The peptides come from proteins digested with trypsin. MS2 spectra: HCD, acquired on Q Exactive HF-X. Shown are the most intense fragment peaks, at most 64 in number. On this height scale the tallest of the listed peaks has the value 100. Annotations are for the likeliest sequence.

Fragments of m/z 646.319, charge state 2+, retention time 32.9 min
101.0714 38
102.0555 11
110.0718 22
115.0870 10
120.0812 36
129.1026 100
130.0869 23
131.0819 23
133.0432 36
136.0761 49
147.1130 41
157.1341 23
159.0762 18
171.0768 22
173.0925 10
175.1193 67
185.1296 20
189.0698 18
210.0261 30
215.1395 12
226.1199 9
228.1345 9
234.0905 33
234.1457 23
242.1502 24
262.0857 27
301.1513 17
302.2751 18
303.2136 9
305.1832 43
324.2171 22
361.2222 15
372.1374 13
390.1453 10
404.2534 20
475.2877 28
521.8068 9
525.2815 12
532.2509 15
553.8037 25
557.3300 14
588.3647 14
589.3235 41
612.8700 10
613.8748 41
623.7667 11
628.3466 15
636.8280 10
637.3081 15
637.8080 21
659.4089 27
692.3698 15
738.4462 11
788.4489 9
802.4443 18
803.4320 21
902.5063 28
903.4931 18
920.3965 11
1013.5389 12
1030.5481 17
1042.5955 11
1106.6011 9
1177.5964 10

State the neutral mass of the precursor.
1290.623 Da, obtained as 2 × (m/z − 1.00728).

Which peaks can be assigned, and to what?
147.1130 [y1], 234.1457 [y2], 305.1832 [y3], 404.2534 [y4], 475.2877 [y5], 588.3647 [y6], 659.4089 [y7], 788.4489 [y8], 902.5063 [y9], 1030.5481 [y10], 262.0857 [b2], 390.1453 [b3], 129.1026 [y1-H2O], 130.0869 [y1-NH3], 1013.5389 [y10-NH3], 372.1374 [b3-H2O], 133.0432 [a1], 234.0905 [a2], 637.3081 [precursor-H2O(2+)], 637.8080 [precursor-NH3(2+)], 242.1502 [internal AVA], 101.0714 [Q immonium], 102.0555 [E immonium]

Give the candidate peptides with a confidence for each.
C[+57.0215]TQNEALAVASK
Reliability: near certain

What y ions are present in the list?
y1, y2, y3, y4, y5, y6, y7, y8, y9 and y10.

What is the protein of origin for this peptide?
Polyketide Synthase III (PKS, D8LJ35), residues 57 to 68.